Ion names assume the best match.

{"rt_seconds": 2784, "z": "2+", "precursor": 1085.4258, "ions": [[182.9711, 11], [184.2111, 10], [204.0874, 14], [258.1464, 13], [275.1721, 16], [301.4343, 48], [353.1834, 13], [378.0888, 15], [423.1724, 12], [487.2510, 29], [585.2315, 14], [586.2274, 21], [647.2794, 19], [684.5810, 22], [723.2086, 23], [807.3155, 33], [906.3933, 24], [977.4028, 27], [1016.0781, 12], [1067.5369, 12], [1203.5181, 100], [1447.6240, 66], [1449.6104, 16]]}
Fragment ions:
258.1464	y2-NH3
275.1721	y2
378.0888	int GC[+57.0215]C[+57.0215]
487.2510	y4
647.2794	y5
723.2086	b6
807.3155	y6
906.3933	y7
1203.5181	y10
1447.6240	y12
Putative peptide: DETGC[+57.0215]C[+57.0215]PFPEAVC[+57.0215]C[+57.0215]PDQK
Estimated confidence: strong
Other possibilities: none close
Molecular formula: C87H132N24O33S4; Calculated mass: 2168.8271 Da; Matched intensity: 59%; Backbone bonds with an ion: 7 of 17; Protein: Granulin a isoform X1 (grna, A0A8M3B8B0); Order not shown by the fragments: D1-C6, P7-F8, P9-A11, P15-D16, Q17-K18

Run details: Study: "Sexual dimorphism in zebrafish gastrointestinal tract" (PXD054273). The sample originates from Danio rerio. Conditions of this sample: material: gastrointestinal tract. The protease here was trypsin. Fragmentation was carried out by HCD, with Q Exactive HF as the instrument.